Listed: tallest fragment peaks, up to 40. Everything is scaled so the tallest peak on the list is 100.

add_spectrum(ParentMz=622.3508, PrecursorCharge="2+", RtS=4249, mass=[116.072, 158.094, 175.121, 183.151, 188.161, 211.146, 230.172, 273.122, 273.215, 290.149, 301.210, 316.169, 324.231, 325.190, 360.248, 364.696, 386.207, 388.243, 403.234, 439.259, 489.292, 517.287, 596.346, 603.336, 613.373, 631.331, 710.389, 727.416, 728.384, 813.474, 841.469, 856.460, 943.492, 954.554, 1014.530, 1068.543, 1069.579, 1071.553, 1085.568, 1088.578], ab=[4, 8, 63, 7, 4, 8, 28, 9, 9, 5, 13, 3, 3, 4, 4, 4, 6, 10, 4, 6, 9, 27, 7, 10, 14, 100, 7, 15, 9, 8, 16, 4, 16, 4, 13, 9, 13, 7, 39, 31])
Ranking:
  [TMT6plex]-ASENPLLDR, 0.99
Modified residues: a TMT 6/10/11-plex tag on the N-terminus
Calculated monoisotopic mass: 1242.6771 Da
Precursor mass error: +8.0 ppm
Backbone bonds with an ion: 8 of 8
Taxon: Desulfitobacterium hafniense
Measured neutral mass: 1242.687 Da
Fragment ions: 158.09 y1-NH3; 175.12 y1; 183.15 internal-PL-CO; 211.15 internal-PL; 230.17 cleaved tag; 273.12 y2-NH3; 273.22 a1; 290.15 y2; 301.21 b1; 324.23 internal-PLL; 325.19 internal-NPL; 360.25 a2; 386.21 y3-NH3; 388.24 b2; 403.23 y3; 439.26 internal-PLLD; 489.29 a3; 517.29 b3; 596.35 y5-NH3; 603.34 a4; 613.37 y5; 631.33 b4; 710.39 y6-NH3; 727.42 y6; 728.38 b5; 813.47 a6; 841.47 b6; 856.46 y7; 943.49 y8; 954.55 b7; 1069.58 b8

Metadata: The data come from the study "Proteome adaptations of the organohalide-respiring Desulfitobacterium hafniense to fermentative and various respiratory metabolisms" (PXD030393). organism=Desulfitobacterium hafniense DCB-2. Conditions of this sample: strain: DCB-2; material: cells; extract: OFF-Gel peptide fraction; fraction: 01. The peptides result from digestion with trypsin. Instrument = Orbitrap Fusion Lumos; fragmentation = HCD.